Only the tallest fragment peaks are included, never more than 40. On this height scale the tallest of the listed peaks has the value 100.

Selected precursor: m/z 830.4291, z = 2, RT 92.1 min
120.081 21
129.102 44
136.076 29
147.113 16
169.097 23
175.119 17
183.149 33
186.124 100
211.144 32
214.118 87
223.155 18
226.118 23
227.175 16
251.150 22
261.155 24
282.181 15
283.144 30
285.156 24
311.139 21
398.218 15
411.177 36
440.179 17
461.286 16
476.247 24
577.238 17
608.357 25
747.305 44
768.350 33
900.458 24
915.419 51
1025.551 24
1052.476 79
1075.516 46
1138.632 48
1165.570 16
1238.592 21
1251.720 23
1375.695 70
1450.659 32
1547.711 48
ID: NVAPILHFYESQNK
Confidence: 0.99
Elemental formula: C76H114N20O22 | Theoretical neutral mass: 1658.8417 Da | Bond coverage: 9 of 13 | Protein's organism: Schistosoma mansoni | Order not shown by the fragments: N1-V2, P4-I5, Y9-E10, S11-Q12
Fragment assignments: 186.124 a2, 214.118 b2, 1052.476 y8, 1375.695 y11, 915.419 y7, 129.102 y1-18, 768.350 y6, 183.149 int(PI-28), 211.144 int(PI), 283.144 int(FY-28), 136.076 Imm-Y, 608.357 int(PILHF), 285.156 b3, 476.247 y4, 261.155 y2, 169.097 int(AP), 251.150 int(LH), 120.081 Imm-F, 311.139 int(FY), 223.155 int(LH-28), 577.238 int(HFYE), 440.179 int(FYE), 147.113 y1, 1165.570 y9, 461.286 int(PILH), 227.175 int(IL), 282.181 int(API), 398.218 int(LHF)

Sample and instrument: Sample: Schistosoma mansoni. Digestion was done with trypsin.